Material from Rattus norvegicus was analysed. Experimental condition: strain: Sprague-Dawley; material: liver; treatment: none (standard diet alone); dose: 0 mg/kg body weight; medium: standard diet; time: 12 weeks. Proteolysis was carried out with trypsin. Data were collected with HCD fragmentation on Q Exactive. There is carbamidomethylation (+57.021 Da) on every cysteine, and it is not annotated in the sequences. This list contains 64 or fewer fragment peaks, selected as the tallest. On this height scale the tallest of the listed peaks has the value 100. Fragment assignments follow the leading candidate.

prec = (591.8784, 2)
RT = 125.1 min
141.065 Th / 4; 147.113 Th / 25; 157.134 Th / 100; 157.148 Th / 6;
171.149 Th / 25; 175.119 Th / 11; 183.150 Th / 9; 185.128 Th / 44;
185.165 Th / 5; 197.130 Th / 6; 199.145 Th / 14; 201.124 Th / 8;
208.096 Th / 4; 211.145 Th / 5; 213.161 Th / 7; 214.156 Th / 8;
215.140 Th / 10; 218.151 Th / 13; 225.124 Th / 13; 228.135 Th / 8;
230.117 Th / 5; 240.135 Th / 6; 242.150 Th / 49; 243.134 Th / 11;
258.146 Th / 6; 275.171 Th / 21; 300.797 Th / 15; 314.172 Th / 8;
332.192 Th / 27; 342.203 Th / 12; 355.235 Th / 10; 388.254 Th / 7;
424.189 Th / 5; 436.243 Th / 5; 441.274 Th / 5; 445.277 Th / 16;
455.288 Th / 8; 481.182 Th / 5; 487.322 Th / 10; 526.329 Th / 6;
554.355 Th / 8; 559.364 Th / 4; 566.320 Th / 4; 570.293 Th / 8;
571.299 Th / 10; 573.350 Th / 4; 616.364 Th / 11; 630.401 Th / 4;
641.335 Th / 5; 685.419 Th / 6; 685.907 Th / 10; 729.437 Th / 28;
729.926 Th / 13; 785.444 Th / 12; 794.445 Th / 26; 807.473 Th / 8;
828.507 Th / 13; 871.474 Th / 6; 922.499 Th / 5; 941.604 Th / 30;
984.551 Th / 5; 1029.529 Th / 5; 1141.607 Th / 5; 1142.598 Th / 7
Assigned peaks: b2 = 242.150 | y8 = 941.604 | y1 = 147.113 | y2 = 275.171 | b2-17 = 225.124 | y7 = 828.507 | VLE internal = 342.203 | y5 = 616.364 | b3 = 355.235 | y4 = 487.322 | LVLE internal = 455.288 | a2 = 214.156 | y3 = 388.254 | y9-18^2+ = 526.329 | y2-17 = 258.146
Candidate sequences:
* IQLVLEVLQK [99%]
Mods: none | Chemical formula: C55H99N13O15 | Theoretical neutral mass: 1181.7384 Da | Mass error: +3.3 ppm | Share of listed intensity explained: 29% | Cleavages seen: 7 of 9 | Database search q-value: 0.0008 | Protein's organism: Rattus norvegicus | Residues the ladder does not order: I1-Q2, V4-L5